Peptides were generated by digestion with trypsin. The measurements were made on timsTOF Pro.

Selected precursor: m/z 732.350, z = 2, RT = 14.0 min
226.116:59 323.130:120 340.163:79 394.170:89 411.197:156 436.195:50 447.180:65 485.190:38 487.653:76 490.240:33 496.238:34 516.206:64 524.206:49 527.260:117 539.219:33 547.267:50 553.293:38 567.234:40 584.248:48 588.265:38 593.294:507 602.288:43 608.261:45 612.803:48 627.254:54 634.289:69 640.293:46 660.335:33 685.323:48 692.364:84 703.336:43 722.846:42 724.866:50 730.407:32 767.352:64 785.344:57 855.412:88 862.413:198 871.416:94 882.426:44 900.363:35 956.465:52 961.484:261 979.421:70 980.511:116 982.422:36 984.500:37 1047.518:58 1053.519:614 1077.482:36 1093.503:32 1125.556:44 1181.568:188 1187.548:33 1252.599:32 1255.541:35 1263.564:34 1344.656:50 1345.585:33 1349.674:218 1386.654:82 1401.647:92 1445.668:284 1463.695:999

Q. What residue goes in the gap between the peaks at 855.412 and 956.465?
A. Gap 101.053: threonine (T), residue mass 101.048.

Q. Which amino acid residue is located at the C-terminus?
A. It is lysine (K).

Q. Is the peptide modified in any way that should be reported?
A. No, there is none to report.

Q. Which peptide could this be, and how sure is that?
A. NPAGAPTYVPGEYK
Confidence: 90%

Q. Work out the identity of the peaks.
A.
496.238,y4
593.294,y5
692.364,y6
855.412,y7
956.465,y8
1053.519,y9
527.260,y9^2
1181.568,y11
1252.599,y12
1349.674,y13
340.163,b4
411.197,b5
871.416,b9
323.130,b4-NH3
394.170,b5-NH3
490.240,b6-H2O
226.116,int PAG

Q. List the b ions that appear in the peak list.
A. b4, b5 and b9.

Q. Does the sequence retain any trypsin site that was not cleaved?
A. No, none.

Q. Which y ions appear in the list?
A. y4, y5, y6, y7, y8, y9, y11, y12 and y13.